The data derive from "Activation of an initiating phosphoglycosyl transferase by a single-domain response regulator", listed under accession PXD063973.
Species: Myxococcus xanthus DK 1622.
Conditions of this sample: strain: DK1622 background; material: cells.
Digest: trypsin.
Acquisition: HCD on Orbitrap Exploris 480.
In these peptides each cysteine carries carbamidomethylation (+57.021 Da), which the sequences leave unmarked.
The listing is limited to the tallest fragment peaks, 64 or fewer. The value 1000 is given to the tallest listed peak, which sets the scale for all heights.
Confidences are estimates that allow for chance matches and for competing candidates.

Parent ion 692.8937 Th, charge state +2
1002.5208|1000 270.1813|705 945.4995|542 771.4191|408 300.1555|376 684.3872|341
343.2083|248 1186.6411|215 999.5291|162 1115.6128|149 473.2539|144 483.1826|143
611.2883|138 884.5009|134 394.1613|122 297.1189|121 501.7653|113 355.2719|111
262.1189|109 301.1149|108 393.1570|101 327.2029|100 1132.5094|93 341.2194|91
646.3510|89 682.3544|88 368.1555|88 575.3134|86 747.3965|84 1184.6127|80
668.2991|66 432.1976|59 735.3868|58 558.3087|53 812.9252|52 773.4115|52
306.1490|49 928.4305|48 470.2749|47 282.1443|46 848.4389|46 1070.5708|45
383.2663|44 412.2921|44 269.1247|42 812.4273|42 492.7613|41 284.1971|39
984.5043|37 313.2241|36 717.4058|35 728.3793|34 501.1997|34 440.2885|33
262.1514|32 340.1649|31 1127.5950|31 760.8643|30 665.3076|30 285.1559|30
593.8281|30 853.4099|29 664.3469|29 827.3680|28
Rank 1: VVAIGPTTASALER
Confidence in the match: 0.99
PTMs: none
Formula: C60H105N17O20
Monoisotopic mass: 1383.7722 Da
Share of listed intensity explained: 59%
Backbone bonds with an ion: 8 of 13
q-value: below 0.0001
Source protein: Uroporphyrinogen-III synthase (hemD, Q1D8Z7)
Protein positions: 213-226
What each peak is: 1002.5208 [y10+] | 270.1813 [b3+] | 945.4995 [y9+] | 300.1555 [internal PTT] | 684.3872 [parent-NH3++] | 1186.6411 [y12+] | 1115.6128 [y11+] | 473.2539 [y9++] | 501.7653 [y10++] | 355.2719 [a4+] | 341.2194 [internal VAIG] | 646.3510 [y6+] | 575.3134 [y5+] | 747.3965 [y7+] | 558.3087 [y11++] | 470.2749 [y4-H2O+] | 282.1443 [internal PTT-H2O] | 848.4389 [y8+] | 383.2663 [b4+] | 412.2921 [a5+] | 492.7613 [y10-H2O++] | 284.1971 [internal VAI] | 984.5043 [y10-H2O+] | 440.2885 [b5+] | 593.8281 [y12++]
Likely also present: EAGGADISPLMPAR, 2+, precursor 692.85. Ions: 343.2083 [y3+] | 771.4191 [y7+] | 884.5009 [y8+] | 999.5291 [y9+] | 1070.5708 [y10+] | 1127.5950 [y11+] | 1184.6127 [y12+]